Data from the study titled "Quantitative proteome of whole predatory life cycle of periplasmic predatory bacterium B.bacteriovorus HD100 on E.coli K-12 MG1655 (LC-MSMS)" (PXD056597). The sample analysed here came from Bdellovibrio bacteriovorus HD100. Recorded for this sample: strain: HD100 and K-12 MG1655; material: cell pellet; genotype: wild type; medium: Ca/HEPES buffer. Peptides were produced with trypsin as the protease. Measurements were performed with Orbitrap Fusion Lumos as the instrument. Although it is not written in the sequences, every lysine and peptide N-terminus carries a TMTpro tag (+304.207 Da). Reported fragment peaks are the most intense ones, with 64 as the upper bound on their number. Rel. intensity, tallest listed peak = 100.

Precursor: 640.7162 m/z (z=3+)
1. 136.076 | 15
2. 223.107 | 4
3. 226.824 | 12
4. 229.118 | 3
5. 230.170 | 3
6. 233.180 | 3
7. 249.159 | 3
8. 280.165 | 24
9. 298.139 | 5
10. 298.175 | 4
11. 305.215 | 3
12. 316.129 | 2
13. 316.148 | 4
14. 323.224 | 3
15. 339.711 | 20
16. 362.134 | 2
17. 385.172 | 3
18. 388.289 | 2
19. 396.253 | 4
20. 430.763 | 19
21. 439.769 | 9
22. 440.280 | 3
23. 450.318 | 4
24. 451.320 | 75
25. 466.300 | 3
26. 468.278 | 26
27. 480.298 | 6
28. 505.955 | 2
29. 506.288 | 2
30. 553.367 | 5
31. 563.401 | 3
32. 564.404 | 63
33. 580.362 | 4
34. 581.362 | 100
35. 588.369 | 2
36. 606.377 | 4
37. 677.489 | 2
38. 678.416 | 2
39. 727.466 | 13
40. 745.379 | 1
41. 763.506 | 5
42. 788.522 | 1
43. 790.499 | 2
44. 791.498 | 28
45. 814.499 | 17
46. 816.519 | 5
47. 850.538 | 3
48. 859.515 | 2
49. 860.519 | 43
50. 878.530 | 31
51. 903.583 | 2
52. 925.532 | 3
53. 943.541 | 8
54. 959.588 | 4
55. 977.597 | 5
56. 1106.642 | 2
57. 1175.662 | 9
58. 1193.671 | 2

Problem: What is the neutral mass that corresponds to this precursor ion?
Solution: 1919.127 Da, from (m/z − 1.00728) × 3.

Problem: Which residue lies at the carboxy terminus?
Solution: The residue is lysine (K).

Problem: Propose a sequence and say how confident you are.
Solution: YLPLSVESYIK
How sure: 99%

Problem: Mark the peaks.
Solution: 136.08 [imm(Y)]; 229.12 [int VE]; 280.17 [int PLS-18]; 298.14 [int SVE-18]; 298.18 [int PLS]; 305.22 [whole tag]; 316.15 [int SVE]; 440.28 [a1]; 451.32 [y1]; 468.28 [b1]; 553.37 [a2]; 564.40 [y2]; 581.36 [b2]; 678.42 [b3]; 727.47 [y3]; 763.51 [a4]; 791.50 [b4]; 814.50 [y4]; 850.54 [a5]; 860.52 [b5-18]; 878.53 [b5]; 925.53 [y5-18]; 943.54 [y5]; 959.59 [b6-18]; 977.60 [b6]; 1106.64 [b7]; 1175.66 [b8-18]; 1193.67 [b8]

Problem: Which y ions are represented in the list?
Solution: y1, y2, y3, y4 and y5.

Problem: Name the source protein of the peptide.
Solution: Multifunctional fusion protein (rsfS, Q6MGS6), residues 197 to 207.

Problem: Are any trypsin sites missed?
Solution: No missed cleavages.